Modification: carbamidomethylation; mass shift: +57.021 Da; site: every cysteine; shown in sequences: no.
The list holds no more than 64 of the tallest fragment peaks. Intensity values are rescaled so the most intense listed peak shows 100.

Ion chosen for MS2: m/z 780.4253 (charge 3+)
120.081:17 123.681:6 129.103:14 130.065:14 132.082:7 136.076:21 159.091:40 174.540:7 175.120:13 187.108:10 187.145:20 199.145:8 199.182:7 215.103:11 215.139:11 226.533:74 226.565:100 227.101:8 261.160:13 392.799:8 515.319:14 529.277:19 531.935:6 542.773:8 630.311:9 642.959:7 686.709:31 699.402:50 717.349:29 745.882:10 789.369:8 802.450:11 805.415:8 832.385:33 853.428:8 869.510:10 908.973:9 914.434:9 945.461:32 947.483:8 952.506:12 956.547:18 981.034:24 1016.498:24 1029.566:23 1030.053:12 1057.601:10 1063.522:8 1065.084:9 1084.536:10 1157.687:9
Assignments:
ion	m/z
y5	515.32
y7 +PS	699.40
y9 +GI	869.51
y10 +S	956.55
y11 +T	1057.60
b2 +IF	261.16
b9	914.43
b11 +LG	1084.54
y1-H2O	129.10
y2-NH3	187.11
imm F	120.08
Sequence: IFAPNGGEQLGVVTSGIPSPTLGK (confidence 0.90)
Molecular formula: C105H171N27O33
Matched intensity: 20%
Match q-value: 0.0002
Source protein: Aminomethyltransferase (FOMPIDRAFT_1026007, S8F7U3)
Location: 292-315
Precursor neutral mass: 2338.254 Da
Order not shown by the fragments: I1-F2, A3-Q9, L10-G11, G16-I17, P18-S19, P20-K24

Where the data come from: This sample is of Fomitopsis pinicola origin. Protease for the digest: trypsin. MS/MS acquired on Orbitrap Exploris 480.